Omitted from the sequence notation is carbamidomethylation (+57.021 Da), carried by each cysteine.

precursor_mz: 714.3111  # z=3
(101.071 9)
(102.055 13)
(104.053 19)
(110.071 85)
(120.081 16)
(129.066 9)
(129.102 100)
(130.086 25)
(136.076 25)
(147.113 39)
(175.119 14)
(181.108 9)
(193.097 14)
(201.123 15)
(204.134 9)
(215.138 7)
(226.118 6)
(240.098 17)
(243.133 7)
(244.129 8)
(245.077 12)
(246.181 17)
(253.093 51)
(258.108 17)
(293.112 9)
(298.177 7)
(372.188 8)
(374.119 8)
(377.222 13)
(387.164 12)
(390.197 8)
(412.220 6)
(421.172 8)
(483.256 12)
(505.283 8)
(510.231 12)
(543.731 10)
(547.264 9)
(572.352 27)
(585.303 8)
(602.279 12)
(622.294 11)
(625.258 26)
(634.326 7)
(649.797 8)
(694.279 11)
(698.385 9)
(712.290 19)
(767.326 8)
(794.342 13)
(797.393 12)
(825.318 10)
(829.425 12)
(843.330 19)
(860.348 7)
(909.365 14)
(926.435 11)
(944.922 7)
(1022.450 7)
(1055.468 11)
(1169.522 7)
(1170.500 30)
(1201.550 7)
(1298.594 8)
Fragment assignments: 147.113 y1; 246.181 y2; 377.222 y3; 505.283 y4; 634.326 y5; 797.393 y6; 926.435 y7; 1055.468 y8; 1170.500 y9; 1298.594 y10; 649.797 y10^2+; 944.922 y16^2+; 253.093 b2; 510.231 b5; 625.258 b6; 712.290 b7; 843.330 b8; 543.731 b10^2+; 129.102 y1-18; 130.086 y1-17; 694.279 b7-18; 825.318 b8-18; 240.098 EQ-18 internal; 244.129 KD internal; 245.077 DE internal; 258.108 EQ internal; 293.112 EY internal; 374.119 DEE internal; 421.172 YEQ internal; 101.071 immonium Q; 102.055 immonium E; 104.053 immonium M; 110.071 immonium H; 136.076 immonium Y
Top candidate: HDSGLDSMKDEEYEQMVK
ID confidence: firm, 99%
Theoretical neutral mass: 2139.9089 Da
Mass error: +1.2 ppm
Intensity explained: 69%
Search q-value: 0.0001

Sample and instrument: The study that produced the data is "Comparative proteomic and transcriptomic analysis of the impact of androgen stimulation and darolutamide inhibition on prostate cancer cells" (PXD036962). Source organism: Homo sapiens. Recorded for this sample: strain: VCaP; material: prostate cancer cell line. Enzyme used for proteolysis: trypsin. The mass spectrometer used was Q Exactive Plus, with HCD as the fragmentation method.